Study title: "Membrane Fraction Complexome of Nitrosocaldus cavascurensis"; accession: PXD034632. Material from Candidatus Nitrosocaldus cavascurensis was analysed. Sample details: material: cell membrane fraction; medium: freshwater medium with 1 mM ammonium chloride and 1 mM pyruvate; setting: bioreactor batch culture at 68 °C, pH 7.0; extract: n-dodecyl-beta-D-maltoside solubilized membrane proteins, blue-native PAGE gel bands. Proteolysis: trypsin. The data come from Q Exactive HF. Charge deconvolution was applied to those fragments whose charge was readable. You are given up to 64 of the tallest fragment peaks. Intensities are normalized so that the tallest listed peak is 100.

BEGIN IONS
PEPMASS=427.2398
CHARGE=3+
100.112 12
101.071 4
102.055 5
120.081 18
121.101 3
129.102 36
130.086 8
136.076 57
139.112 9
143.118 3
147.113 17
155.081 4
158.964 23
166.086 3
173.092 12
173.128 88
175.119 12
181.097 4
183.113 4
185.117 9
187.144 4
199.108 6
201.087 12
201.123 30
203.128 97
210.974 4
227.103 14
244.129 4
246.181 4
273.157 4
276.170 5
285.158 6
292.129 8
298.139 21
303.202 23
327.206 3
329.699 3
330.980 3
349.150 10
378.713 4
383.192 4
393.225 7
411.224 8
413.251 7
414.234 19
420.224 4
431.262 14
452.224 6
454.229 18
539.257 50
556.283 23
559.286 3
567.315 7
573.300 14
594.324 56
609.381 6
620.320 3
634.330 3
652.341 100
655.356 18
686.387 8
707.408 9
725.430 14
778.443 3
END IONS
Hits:
- FKPEALYQGVK [99%]
PTMs: none
Chemical formula: C61H94N14O16
Calculated mass: 1278.6972 Da
Mass error: +0.3 ppm
Intensity explained: 35%
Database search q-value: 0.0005
Species: Candidatus Nitrosocaldus
Fragment annotation:
136.076,Y immonium
594.324,y5
129.102,y1-18
303.202,y3
298.139,internal-PEA
414.234,y4-17
120.081,F immonium
147.113,y1
431.262,y4
573.300,b5
349.150,internal-YQG
707.408,y6
411.224,internal-PEAL
130.086,y1-17
686.387,b6
413.251,y4-18
285.158,internal-QGV
102.055,E immonium
276.170,b2
101.071,Q immonium
246.181,y2
778.443,y7